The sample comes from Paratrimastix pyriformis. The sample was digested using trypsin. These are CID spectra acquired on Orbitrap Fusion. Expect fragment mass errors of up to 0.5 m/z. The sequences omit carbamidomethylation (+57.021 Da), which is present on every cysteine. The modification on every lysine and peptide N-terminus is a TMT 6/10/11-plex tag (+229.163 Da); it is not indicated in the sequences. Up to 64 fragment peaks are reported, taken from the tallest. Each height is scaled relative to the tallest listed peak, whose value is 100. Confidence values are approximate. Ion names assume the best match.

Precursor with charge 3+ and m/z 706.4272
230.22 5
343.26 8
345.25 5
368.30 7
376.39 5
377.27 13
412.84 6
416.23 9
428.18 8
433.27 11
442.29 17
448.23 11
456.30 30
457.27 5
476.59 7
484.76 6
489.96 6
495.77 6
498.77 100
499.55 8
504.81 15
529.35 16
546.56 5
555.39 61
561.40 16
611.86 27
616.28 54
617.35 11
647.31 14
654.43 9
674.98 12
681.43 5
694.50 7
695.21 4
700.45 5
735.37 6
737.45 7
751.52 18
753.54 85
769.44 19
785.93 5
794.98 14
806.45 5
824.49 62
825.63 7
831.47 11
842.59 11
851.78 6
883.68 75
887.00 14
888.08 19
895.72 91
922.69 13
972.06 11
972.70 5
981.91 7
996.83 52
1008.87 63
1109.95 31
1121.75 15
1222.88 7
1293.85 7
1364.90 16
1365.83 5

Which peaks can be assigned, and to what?
y3 +AVR = 345.25 | y4 +A = 416.23 | y5 +L = 529.35 | y6 +S = 616.28 | y7 +H = 753.54 | y7++ = 377.27 | y8 +A = 824.49 | y8++ = 412.84 | y9 +A = 895.72 | y9++ = 448.23 | y10 +L = 1008.87 | y10++ = 504.81 | y11 +L = 1121.75 | y11++ = 561.40 | y13++ +NL = 674.98 | y16++ +PTD = 831.47 | y17++ +L = 888.08 | b1 +I = 343.26 | b2 +L = 456.30 | b4 +PT = 654.43 | b5 +D = 769.44 | b6 +N = 883.68 | b6++ = 442.29 | b7 +L = 996.83 | b8 +L = 1109.95 | b9 +L = 1222.88 | b9++ = 611.86 | b10 +A = 1293.85 | b10++ = 647.31 | b11 +A = 1364.90 | b13++ +HS = 794.98 | b14++ +L = 851.78 | b15++ +A = 887.00 | b16++ +A = 922.69 | b17++ +V = 972.06 | y7-H2O = 735.37 | y8-H2O = 806.45 | b14-H2O++ = 842.59 | b12++ or b5-H2O = 751.52 | b2 iso1 = 457.27 | y6 iso1 = 617.35 | y8 iso1 = 825.63 | b11 iso1 = 1365.83

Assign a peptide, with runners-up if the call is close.
ILPTDNLLLAAHSLAAVR (prob. 99%)

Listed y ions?
y3, y4, y5, y6, y7, y8, y9, y10, y11, y13, y16 and y17.

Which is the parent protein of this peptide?
Periodic tryptophan protein 1 (PAPYR_5150, A0ABQ8UIM8), residues 114 to 131.

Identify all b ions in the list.
b1, b2, b4, b5, b6, b7, b8, b9, b10, b11, b13, b14, b15, b16 and b17.

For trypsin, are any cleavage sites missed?
The peptide contains none.